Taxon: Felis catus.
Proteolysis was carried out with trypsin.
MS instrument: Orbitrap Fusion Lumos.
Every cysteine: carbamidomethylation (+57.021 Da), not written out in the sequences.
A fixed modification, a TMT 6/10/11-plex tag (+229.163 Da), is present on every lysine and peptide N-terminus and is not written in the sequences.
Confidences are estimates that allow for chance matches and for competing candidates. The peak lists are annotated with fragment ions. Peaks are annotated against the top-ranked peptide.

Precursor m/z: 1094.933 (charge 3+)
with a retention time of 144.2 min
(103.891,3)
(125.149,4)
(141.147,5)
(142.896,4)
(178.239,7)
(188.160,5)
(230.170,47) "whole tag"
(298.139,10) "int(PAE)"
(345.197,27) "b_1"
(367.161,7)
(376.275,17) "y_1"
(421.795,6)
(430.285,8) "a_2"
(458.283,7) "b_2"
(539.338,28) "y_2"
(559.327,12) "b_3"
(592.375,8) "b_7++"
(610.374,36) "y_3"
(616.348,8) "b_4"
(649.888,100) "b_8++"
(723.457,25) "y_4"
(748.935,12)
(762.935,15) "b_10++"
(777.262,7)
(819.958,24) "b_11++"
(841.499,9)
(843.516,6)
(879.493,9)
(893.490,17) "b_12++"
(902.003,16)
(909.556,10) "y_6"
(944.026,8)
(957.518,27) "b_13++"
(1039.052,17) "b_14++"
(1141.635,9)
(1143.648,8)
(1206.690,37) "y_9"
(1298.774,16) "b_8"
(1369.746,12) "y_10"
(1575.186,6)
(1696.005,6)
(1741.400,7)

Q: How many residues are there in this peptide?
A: Peptide length = 23 residues.

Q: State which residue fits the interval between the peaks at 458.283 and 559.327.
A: Difference 101.044, in line with threonine (T) (residue mass 101.048).

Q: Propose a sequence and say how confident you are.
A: {"DITGPLKDPENFQYPAESVLAYK": "confident, 99%"}

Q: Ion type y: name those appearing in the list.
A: y1, y2, y3, y4, y6, y9 and y10.

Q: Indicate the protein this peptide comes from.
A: NAD(P)H dehydrogenase [quinone] 1 (NQO1, A0ABI7WB18), residues 55 to 77.